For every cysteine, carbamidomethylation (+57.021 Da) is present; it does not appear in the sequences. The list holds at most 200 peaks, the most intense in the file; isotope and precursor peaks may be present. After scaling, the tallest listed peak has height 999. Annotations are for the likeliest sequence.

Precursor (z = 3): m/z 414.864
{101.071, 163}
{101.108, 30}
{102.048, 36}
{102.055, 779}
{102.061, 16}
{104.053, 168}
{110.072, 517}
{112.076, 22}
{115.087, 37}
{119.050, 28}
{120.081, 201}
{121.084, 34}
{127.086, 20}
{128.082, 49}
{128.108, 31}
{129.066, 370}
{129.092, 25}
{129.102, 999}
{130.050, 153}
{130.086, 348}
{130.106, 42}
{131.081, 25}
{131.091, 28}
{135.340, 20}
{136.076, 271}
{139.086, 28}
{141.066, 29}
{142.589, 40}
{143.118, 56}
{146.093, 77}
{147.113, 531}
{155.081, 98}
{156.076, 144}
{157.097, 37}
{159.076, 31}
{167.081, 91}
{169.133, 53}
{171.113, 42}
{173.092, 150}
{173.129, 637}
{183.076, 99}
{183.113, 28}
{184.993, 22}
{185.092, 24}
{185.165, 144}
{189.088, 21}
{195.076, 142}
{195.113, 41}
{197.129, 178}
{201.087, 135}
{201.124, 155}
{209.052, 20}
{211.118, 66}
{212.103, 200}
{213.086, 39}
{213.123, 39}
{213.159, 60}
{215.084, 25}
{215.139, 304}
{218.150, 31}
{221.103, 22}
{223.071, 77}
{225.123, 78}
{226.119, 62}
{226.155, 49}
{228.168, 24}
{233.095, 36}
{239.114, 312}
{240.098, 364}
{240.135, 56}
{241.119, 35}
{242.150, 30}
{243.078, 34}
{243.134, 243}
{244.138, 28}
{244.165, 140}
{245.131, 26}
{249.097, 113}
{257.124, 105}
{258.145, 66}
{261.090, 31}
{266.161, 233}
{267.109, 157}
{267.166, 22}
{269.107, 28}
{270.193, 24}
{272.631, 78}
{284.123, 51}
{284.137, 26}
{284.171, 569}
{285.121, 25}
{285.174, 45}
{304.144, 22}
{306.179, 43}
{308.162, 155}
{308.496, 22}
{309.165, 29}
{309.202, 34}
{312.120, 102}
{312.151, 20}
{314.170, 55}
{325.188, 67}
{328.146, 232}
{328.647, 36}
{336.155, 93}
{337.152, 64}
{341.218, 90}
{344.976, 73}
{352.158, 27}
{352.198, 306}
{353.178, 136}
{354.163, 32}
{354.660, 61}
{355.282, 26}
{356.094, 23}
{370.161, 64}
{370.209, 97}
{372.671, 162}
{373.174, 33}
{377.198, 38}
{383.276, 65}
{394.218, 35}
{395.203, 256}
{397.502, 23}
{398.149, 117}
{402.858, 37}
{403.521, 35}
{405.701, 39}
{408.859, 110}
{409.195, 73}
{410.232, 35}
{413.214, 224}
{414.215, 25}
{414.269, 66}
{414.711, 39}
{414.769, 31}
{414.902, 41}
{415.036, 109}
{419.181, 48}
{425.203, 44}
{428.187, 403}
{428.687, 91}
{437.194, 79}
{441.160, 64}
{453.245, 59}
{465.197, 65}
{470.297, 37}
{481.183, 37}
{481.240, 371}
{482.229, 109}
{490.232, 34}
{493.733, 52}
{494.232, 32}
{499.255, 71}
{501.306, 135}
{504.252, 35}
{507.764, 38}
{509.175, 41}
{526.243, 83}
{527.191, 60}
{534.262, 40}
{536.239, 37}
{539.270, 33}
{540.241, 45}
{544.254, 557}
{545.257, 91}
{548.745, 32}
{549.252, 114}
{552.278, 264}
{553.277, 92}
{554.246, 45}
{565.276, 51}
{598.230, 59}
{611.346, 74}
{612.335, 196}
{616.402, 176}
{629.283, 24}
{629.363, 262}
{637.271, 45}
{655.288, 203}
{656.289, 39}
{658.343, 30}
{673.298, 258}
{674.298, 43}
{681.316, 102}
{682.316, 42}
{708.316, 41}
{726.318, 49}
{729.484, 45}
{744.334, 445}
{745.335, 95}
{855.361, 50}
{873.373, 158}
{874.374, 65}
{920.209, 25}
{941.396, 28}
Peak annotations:
- 101.071: a1
- 101.108: immonium K
- 102.055: immonium E
- 104.053: immonium M
- 110.072: immonium H
- 129.102: y1-H2O
- 130.086: y1-NH3
- 130.106: y1-H2O iso1
- 131.091: y1-NH3 iso1
- 142.589: y2++
- 147.113: y1
- 173.092: EA-CO internal
- 183.076: EA-H2O internal
- 201.087: EA internal
- 215.139: LE-CO internal
- 225.123: LE-H2O internal
- 233.095: EM-CO internal
- 239.114: b2-H2O
- 240.098: b2-NH3
- 242.150: QL internal
- 243.078: EM-H2O internal
- 243.134: LE internal
- 244.138: LE internal iso1
- 249.097: EH-H2O internal
- 257.124: b2
- 261.090: EM internal
- 266.161: y2-H2O
- 267.109: EH internal
- 267.166: y2-H2O iso1
- 272.631: y4++
- 284.171: y2
- 285.174: y2 iso1
- 314.170: LEA internal
- 328.146: y5-H2O++
- 328.647: y5-H2O++ iso1
- 337.152: y5++
- 352.198: b3-H2O
- 353.178: b3-NH3
- 370.209: b3
- 372.671: y6++
- 373.174: y6++ iso1
- 395.203: y3-H2O
- 398.149: MEH internal
- 408.859: precursor-H2O+++
- 409.195: precursor-H2O+++ iso1
- 413.214: y3
- 414.215: y3 iso1
- 428.187: y7-H2O++
- 428.687: y7-H2O++ iso1
- 437.194: y7++
- 481.240: b4-H2O
- 482.229: b4-NH3
- 493.733: y8++
- 494.232: y8++ iso1
- 499.255: b4
- 526.243: y4-H2O
- 527.191: EMEH internal
- 544.254: y4
- 545.257: y4 iso1
- 548.745: b9++
- 549.252: y9-NH3++
- 552.278: b5-H2O
- 553.277: b5-H2O iso1
- 655.288: y5-H2O
- 656.289: y5-H2O iso1
- 673.298: y5
- 674.298: y5 iso1
- 681.316: b6-H2O
- 682.316: b6-H2O iso1
- 726.318: y6-H2O
- 744.334: y6
- 745.335: y6 iso1
- 855.361: y7-H2O
- 873.373: y7
- 874.374: y7 iso1
- 941.396: b8-H2O
Ranked matches: {"QQLEAEMEHK": "99%"}
Mods: none; Formula: C51H83N15O19S; Monoisotopic mass: 1241.5710 Da; Backbone bonds with an ion: 8 of 9; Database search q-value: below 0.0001; Species: Homo sapiens

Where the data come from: The sample was sourced from Homo sapiens. Sample details: material: brain; extract: sarkosyl-insoluble fraction; clinical group: Parkinson's disease; method: label-free LC-MS/MS, Q Exactive Plus. Digestion: trypsin. The data were collected using HCD fragmentation.